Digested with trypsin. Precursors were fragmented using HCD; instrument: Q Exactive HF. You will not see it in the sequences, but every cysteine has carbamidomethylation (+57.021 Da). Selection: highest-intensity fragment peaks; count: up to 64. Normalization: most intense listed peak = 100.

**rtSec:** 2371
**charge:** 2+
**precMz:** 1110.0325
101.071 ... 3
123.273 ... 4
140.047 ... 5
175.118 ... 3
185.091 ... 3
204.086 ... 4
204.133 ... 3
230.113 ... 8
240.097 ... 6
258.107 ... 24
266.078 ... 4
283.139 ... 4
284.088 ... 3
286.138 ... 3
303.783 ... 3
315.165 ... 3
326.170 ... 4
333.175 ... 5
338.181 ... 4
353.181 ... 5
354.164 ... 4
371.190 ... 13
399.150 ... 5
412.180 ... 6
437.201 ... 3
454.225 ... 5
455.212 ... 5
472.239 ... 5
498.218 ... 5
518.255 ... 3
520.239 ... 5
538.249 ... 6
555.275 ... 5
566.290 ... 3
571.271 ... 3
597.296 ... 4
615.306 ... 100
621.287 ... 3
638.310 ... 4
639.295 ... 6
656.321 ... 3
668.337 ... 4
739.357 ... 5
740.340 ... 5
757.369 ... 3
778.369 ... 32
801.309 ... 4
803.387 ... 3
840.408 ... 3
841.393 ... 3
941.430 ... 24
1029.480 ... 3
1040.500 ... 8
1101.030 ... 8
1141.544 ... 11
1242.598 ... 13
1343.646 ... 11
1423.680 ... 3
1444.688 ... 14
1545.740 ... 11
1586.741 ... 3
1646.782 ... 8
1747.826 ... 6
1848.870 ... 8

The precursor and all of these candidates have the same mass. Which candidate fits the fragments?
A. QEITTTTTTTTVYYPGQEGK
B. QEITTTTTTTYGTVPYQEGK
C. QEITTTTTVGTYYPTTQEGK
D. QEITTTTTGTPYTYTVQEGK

Final answer: A, QEITTTTTTTTVYYPGQEGK. Matched b and y fragment ions: 18 for A, 14 for B, 11 for C and 11 for D.

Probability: 0.99
Interpreted peaks:
m/z 204.133: y2 +GK
m/z 333.175: y3 +E
m/z 518.255: y5 +GQ
m/z 615.306: y6 +P
m/z 778.369: y7 +Y
m/z 941.430: y8 +Y
m/z 1040.500: y9 +V
m/z 1141.544: y10 +T
m/z 1242.598: y11 +T
m/z 1343.646: y12 +T
m/z 1444.688: y13 +T
m/z 1545.740: y14 +T
m/z 1646.782: y15 +T
m/z 1747.826: y16 +T
m/z 1848.870: y17 +T
m/z 258.107: b2 +QE
m/z 371.190: b3 +I
m/z 472.239: b4 +T
m/z 315.165: y3-H2O
m/z 597.296: y6-H2O
m/z 240.097: b2-H2O
m/z 353.181: b3-H2O
m/z 354.164: b3-NH3
m/z 454.225: b4-H2O
m/z 455.212: b4-NH3
m/z 555.275: b5-H2O
m/z 656.321: b6-H2O
m/z 757.369: b7-H2O
m/z 1423.680: b13-H2O
m/z 1586.741: b14-H2O
m/z 101.071: a1
m/z 230.113: a2
m/z 1101.030: precursor-H2O++
m/z 283.139: internal PGQ
m/z 412.180: internal PGQE